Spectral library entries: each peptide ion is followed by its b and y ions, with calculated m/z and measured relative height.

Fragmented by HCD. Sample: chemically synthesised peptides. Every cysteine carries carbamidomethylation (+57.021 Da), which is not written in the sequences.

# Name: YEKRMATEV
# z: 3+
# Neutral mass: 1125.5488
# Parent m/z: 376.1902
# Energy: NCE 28
m/z               RelativeIntensity ion
=====================================================
118.086           1.00              y1
293.113           0.44              b2
390.197           0.16              b6++
417.729           0.17              y7++
440.721           0.30              b7++
482.250           0.17              y8++
505.242           0.18              b8++
779.387           0.18              b6
$$$$

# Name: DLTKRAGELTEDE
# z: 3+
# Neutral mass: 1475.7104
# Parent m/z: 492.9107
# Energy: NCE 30
m/z               RelativeIntensity ion
=====================================================
148.060           1.00              y1
229.118           0.23              b2
263.087           0.44              y2
330.166           0.07              b3
436.235           0.12              b8++
492.777           0.73              b9++
543.301           0.19              b10++
607.822           0.40              b11++
665.336           0.91              b12++
871.463           0.12              b8
$$$$

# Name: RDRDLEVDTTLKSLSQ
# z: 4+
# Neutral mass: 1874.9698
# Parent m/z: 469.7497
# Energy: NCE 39
m/z               RelativeIntensity ion
=====================================================
147.076           0.30              y1
214.622           0.02              b3++
234.108           0.10              y2
272.135           0.41              b2
328.677           0.04              b5++
347.193           0.03              y3
393.199           0.36              b6++
428.236           0.03              b3
434.225           0.03              y4
442.733           0.14              b7++
500.246           1.00              b8++
510.602           0.08              b13+++
543.263           0.05              b4
546.301           0.01              y10++
548.297           0.02              b14+++
550.770           0.14              b9++
562.320           0.07              y5
601.294           0.24              b10++
657.836           0.12              b11++
667.364           0.04              y12++
675.404           0.03              y6
721.884           0.03              b12++
785.390           0.01              b6
999.485           0.01              b8
1314.665          0.01              b11
$$$$

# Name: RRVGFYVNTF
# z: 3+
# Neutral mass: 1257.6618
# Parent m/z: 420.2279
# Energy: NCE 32
m/z               RelativeIntensity ion
=====================================================
166.086           0.68              y1
267.134           0.10              y2
308.688           0.23              b5++
390.219           1.00              b6++
439.753           0.47              b7++
496.775           0.89              b8++
779.431           0.12              b6
$$$$

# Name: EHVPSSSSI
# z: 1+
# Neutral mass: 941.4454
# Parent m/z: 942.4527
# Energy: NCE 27
m/z               RelativeIntensity ion
=====================================================
267.109           0.16              b2
366.177           0.36              b3
577.283           1.00              y6
676.351           0.17              y7
$$$$

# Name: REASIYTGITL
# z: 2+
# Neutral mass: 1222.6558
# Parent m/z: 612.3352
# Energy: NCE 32
m/z               RelativeIntensity ion
=====================================================
132.102           0.11              y1
233.150           0.75              y2
346.234           0.01              y3
357.188           0.01              b3
360.687           0.02              b6++
411.211           0.04              b7++
439.722           0.03              b8++
444.220           0.03              b4
496.264           0.01              b9++
504.303           0.01              y5
546.788           0.23              b10++
557.304           0.22              b5
667.366           0.01              y6
720.367           0.23              b6
821.415           0.18              b7
878.437           1.00              b8
991.521           0.70              b9
1092.568          0.06              b10
$$$$

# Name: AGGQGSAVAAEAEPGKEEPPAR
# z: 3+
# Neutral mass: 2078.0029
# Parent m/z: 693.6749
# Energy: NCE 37
m/z               RelativeIntensity ion
=====================================================
129.066           0.24              b2
175.119           0.23              y1
186.087           0.31              b3
246.156           0.04              y2
314.146           0.08              b4
343.209           0.06              y3
413.725           0.05              y7++
440.262           0.71              y4
442.235           0.05              y8++
458.199           0.05              b6
490.762           0.31              y9++
569.304           0.12              y5
690.841           0.10              y13++
691.339           0.17              b16++
698.347           0.16              y6
699.342           0.06              b9
726.360           0.14              y14++
775.894           0.06              y15++
811.413           0.08              y16++
883.439           0.21              y18++
883.463           0.21              y8
980.516           1.00              y9
1109.559          0.17              y10
1180.596          0.18              y11
1309.638          0.14              y12
1380.675          0.10              y13
1381.671          0.06              b16
1451.713          0.10              y14
$$$$

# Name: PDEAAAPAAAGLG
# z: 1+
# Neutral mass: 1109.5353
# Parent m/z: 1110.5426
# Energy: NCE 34
m/z               RelativeIntensity ion
=====================================================
189.123           0.05              y2
213.087           0.52              b2
246.145           0.05              y3
317.182           0.04              y4
342.130           1.00              b3
388.219           0.09              y5
413.167           0.94              b4
459.256           0.03              y6
484.204           0.84              b5
555.241           0.56              b6
556.309           0.76              y7
627.346           0.09              y8
652.294           0.18              b7
723.331           0.13              b8
794.368           0.08              b9
865.405           0.03              b10
922.427           0.02              b11
1035.510          0.01              b12
$$$$

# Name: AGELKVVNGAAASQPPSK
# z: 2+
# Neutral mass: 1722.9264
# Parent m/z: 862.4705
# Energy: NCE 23
m/z               RelativeIntensity ion
=====================================================
258.108           0.05              b3
371.193           0.19              b4
428.250           1.00              y4
499.287           0.13              b5
598.356           0.36              b6
643.341           0.16              y6
677.378           0.18              y14++
697.424           0.32              b7
714.378           0.07              y7
733.920           0.18              y15++
785.415           0.08              y8
798.441           0.06              y16++
811.467           0.17              b8
913.474           0.18              y10
939.526           0.09              b10
1010.563          0.08              b11
1027.517          0.44              y11
1126.585          0.37              y12
1168.632          0.07              b13
1225.654          0.33              y13
1296.691          0.51              b14
$$$$

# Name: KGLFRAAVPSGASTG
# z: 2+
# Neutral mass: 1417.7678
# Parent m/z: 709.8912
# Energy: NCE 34
m/z               RelativeIntensity ion
=====================================================
177.087           0.33              y2
186.124           0.02              b2
264.119           0.11              y3
299.208           0.02              b3
372.729           0.03              b7++
392.178           0.02              y5
422.264           0.12              b8++
446.276           0.02              b4
470.790           0.09              b9++
479.210           0.02              y6
514.306           0.07              b10++
542.817           0.21              b11++
576.262           0.48              y7
578.335           0.41              b12++
602.377           0.05              b5
621.851           0.19              b13++
672.375           0.06              b14++
673.414           0.03              b6
675.331           0.02              y8
744.452           0.19              b7
843.520           1.00              b8
940.573           0.02              b9
973.506           0.02              y11
1027.605          0.07              b10
1084.626          0.13              b11
1120.575          0.03              y12
1155.663          0.22              b12
1233.659          0.02              y13
1242.695          0.06              b13
1290.680          0.09              y14
$$$$

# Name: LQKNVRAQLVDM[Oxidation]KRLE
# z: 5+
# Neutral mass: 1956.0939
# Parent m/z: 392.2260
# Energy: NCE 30
m/z               RelativeIntensity ion
=====================================================
148.060           0.25              y1
185.626           0.01              b3++
242.150           0.22              b2
247.157           0.02              b6+++
261.145           0.06              y2
270.836           0.01              b7+++
273.174           0.06              y4++
346.692           1.00              y5++
370.232           0.03              b6++
404.205           0.22              y6++
405.751           0.08              b7++
417.246           0.43              y3
453.739           0.29              y7++
458.922           0.03              y11+++
469.780           0.30              b8++
484.288           0.04              b4
491.945           0.05              y12+++
526.322           0.13              b9++
529.959           0.10              y13+++
545.341           0.36              y4
566.326           0.03              b14+++
572.658           0.03              y14+++
692.376           0.06              y5
807.403           0.13              y6
810.494           0.06              b7
906.471           0.03              y7
922.512           0.03              y15++
938.553           0.02              b8
$$$$

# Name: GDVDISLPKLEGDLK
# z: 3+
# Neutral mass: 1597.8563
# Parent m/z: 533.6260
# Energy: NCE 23
m/z               RelativeIntensity ion
=====================================================
147.113           0.01              y1
173.056           0.10              b2
260.197           0.10              y2
272.124           0.06              b3
387.151           0.06              b4
401.737           0.01              y7++
432.245           0.01              y4
450.263           0.11              y8++
500.235           0.04              b5
506.806           0.05              y9++
550.322           0.33              y10++
561.288           0.01              y5
584.316           0.01              b11++
587.267           0.01              b6
606.864           0.31              y11++
664.377           1.00              y12++
674.372           0.01              y6
700.351           0.01              b7
713.911           0.50              y13++
771.425           0.01              y14++
802.467           0.01              y7
899.520           0.06              y8
1012.604          0.01              y9
1099.636          0.01              y10
1167.626          0.01              b11
$$$$

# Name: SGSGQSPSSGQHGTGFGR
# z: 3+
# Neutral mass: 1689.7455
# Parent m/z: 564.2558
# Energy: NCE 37
m/z               RelativeIntensity ion
=====================================================
145.061           0.27              b2
175.119           0.10              y1
232.093           0.08              b3
232.140           0.05              y2
289.114           0.05              b4
366.183           0.14              y7++
379.209           0.03              y3
417.173           0.03              b5
436.230           0.12              y4
458.723           0.04              y9++
502.239           0.14              y10++
537.278           0.19              y5
545.755           0.18              y11++
594.281           1.00              y12++
594.299           1.00              y6
637.797           0.22              y13++
701.827           0.03              y14++
731.358           0.47              y7
859.417           0.07              y8
916.438           0.09              y9
1003.470          0.10              y10
1090.502          0.10              y11
1187.555          0.06              y12
$$$$